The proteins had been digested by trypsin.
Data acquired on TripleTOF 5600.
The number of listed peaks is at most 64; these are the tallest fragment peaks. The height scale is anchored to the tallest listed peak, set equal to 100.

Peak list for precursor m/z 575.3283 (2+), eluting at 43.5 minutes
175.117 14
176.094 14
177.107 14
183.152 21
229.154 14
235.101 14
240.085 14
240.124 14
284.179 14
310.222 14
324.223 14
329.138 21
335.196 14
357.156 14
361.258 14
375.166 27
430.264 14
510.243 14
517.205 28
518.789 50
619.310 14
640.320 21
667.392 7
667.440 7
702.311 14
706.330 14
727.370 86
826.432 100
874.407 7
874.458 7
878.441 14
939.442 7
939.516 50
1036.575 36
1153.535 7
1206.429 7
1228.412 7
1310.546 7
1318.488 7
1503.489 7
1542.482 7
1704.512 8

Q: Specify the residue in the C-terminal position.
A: Lysine (K).

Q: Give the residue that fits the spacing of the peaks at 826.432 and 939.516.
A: Between the peaks lies a gap of 113.084, matching leucine or isoleucine (L/I), for which the residue mass is 113.084.

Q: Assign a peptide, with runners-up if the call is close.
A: IPLVSFTGSTK [99%]

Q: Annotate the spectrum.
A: 183.152 = a2, 324.223 = b3, 335.196 = y3, 518.789 = y10++, 640.320 = y6, 727.370 = y7, 826.432 = y8, 939.516 = y9, 1036.575 = y10

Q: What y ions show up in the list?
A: y3, y6, y7, y8, y9 and y10.

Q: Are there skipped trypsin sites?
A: No site was missed.

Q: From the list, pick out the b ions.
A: b3.

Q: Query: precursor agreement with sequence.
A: The m/z should be 575.3293 in theory, so the error is -1.8 ppm.